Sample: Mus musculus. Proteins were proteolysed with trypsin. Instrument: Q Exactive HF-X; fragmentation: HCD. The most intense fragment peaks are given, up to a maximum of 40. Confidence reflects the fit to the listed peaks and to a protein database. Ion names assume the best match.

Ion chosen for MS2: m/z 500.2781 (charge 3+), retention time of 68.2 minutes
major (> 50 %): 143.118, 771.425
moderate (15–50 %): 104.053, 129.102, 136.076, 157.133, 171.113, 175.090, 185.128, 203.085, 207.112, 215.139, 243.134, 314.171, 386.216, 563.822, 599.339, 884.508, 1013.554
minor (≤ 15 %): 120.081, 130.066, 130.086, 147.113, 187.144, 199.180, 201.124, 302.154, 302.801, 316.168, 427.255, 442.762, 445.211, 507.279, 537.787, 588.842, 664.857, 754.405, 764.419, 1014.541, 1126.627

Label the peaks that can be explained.
- y1 +K, 147.11
- y6, 771.43
- y6++, 386.22
- y7 +L, 884.51
- y7++, 442.76
- y8 +E, 1013.55
- y8++, 507.28
- y9 +L, 1126.63
- y9++, 563.82
- y10++ +A, 599.34
- y11++ +M, 664.86
- b2 +GL, 171.11
- b3 +M, 302.15
- y1-H2O, 129.10
- y1-NH3, 130.09
- y6-NH3, 754.41
- a2, 143.12
- internal-AL-CO, 157.13
- internal-MA-CO, 175.09
- internal-AL, 185.13
- internal-MA, 203.09
- internal-LE-CO, 215.14
- internal-LE, 243.13
- internal-ALE, 314.17
- internal-LMA, 316.17
- internal-ALEL, 427.26
- internal-MALE, 445.21
- immonium M, 104.05

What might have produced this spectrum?
GLMALELPQRWGK (almost certain, 99%)

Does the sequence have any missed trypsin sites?
After R10; 1 in total.

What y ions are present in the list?
y1, y6, y7, y8, y9, y10 and y11.